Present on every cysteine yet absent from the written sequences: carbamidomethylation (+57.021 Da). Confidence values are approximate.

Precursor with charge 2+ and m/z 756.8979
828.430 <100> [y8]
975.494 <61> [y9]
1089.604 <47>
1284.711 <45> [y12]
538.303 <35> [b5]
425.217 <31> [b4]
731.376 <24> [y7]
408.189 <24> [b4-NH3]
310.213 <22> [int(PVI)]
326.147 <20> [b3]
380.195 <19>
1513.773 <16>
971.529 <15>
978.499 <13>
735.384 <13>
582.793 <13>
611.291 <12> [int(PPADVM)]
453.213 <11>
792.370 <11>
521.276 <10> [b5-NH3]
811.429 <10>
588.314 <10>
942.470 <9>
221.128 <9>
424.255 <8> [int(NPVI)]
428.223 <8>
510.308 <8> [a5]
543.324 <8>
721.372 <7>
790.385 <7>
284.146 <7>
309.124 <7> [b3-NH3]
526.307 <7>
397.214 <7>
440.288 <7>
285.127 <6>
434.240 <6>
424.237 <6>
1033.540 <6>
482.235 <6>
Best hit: NNPVIFPPADVMAK 90%
Formula: C69H109N17O19S
Precursor mass error: +0.4 ppm
Share of listed intensity explained: 59%
Bond coverage: 6 of 13
From protein: Putrescine-binding periplasmic protein (CCNA_03239, A0A0H3CBV6)
Position in protein: 330-343
Taxon: Caulobacter vibrioides
Observed mass: 1511.781 Da
Residues the ladder does not order: P8-K14

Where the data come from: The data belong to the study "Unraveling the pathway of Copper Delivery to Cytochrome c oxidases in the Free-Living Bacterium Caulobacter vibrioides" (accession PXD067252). Species sampled: Caulobacter vibrioides NA1000. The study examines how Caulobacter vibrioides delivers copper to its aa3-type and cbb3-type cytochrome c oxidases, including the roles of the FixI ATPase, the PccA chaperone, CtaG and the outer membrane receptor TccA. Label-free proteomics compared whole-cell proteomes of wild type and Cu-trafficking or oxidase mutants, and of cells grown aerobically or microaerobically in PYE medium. Sample conditions: strain: NA1000; material: whole cells. Protein digestion was performed with trypsin. Mass spectrometer used: timsTOF Pro.